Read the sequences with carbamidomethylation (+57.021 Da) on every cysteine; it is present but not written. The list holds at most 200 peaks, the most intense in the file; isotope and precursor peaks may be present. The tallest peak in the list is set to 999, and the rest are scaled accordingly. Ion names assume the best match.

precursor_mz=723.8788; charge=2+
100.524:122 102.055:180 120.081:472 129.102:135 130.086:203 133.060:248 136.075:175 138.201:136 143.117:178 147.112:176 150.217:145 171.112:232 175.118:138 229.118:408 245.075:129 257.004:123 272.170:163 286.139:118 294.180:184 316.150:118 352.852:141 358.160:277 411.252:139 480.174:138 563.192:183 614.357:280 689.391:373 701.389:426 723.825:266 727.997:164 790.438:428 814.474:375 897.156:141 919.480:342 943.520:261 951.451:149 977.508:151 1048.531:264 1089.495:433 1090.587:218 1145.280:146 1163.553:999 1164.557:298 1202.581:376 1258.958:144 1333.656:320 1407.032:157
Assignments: 147.11 y1+ +K; 294.18 y2+ +F; 689.39 y6+; 790.44 y7+ +T; 919.48 y8+ +E; 1048.53 y9+ +E; 1163.55 y10+ +D; 1333.66 y12+ +GI; 171.11 b2+ +IG; 129.10 y1-H2O+; 130.09 y1-NH3+; 143.12 a2+; 286.14 internal GID; 358.16 internal IDE; 102.06 immonium E; 120.08 immonium F; 1164.56 y10+ M+1
Possible peptides:
#1 IGIDEETGPQLFK 99%
Calculated monoisotopic mass: 1445.7402 Da | Error: +2.0 ppm | Matched intensity: 46% | Cleavages seen: 9 of 12 | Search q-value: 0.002 | Protein match: Proteasome subunit alpha type (LOC116294897, A0A6P8HSN0) | Location: 141-153 | Termini: one end was not made by the enzyme | Residues the ladder does not order: G8-L11

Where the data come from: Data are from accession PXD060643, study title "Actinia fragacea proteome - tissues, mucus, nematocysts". Sample origin: Actinia fragacea. The sample: extract: SDT buffer protein extract, trypsin digest. The peptides result from digestion with trypsin. The instrument in this experiment was Q Exactive HF.